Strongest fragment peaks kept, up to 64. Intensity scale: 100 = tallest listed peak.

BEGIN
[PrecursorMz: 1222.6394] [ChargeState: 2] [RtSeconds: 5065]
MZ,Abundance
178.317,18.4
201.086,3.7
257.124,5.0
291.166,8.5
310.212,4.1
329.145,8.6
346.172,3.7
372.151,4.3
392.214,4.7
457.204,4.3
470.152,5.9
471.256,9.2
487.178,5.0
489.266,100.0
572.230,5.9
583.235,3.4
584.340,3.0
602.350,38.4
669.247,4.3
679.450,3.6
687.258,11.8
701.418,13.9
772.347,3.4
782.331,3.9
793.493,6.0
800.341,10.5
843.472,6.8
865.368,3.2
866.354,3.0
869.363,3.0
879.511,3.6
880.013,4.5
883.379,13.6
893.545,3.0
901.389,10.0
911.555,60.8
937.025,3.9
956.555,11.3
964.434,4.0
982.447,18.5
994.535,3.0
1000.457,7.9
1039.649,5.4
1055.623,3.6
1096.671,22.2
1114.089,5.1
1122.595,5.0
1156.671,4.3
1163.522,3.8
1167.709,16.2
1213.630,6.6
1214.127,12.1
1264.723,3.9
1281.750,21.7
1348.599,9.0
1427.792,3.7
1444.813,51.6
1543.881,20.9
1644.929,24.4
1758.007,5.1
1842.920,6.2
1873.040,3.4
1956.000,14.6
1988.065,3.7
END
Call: AEQQDDLTVYNAGKPIVLPTSGK
Confidence: almost certain
Elemental formula: C107H174N28O37; Precursor error: +2.0 ppm; Share of listed intensity explained: 89%; Backbone bonds with an ion: 18 of 22; Precursor neutral mass: 2443.264 Da; Order not fixed by the main ion series: A1-E2, P15-I16, S21-K23
Marked peaks:
  201.086 b2
  257.124 QQ internal
  291.166 y3
  310.212 PIV internal
  329.145 b3
  372.151 QQD internal
  392.214 y4
  457.204 b4
  471.256 y5-H2O
  487.178 QQDD internal
  489.266 y5
  572.230 b5
  584.340 y6-H2O
  602.350 y6
  669.247 b6-H2O
  687.258 b6
  701.418 y7
  772.347 a7
  782.331 b7-H2O
  800.341 b7
  879.511 y17(2+)
  880.013 y17(2+) 13C
  883.379 b8-H2O
  893.545 y9-H2O
  901.389 b8
  911.555 y9
  937.025 y18(2+)
  982.447 b9-H2O
  994.535 y19(2+)
  1000.457 b9
  1039.649 y10
  1096.671 y11
  1114.089 y21-NH3(2+)
  1122.595 y21(2+)
  1163.522 b10
  1167.709 y12
  1213.630 parent-H2O(2+)
  1214.127 parent-NH3(2+)
  1264.723 y13-NH3
  1281.750 y13
  1348.599 b12
  1427.792 y14-NH3
  1444.813 y14
  1543.881 y15
  1644.929 y16
  1758.007 y17
  1842.920 b17
  1873.040 y18
  1956.000 b18
  1988.065 y19

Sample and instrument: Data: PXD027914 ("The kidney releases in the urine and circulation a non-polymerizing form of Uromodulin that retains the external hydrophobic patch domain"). Sample conditions: organism: Homo sapiens; method: Orbitrap Fusion Lumos, trypsin digest, EThcD. Proteolysis was carried out with trypsin. Fragmentation was done with HCD.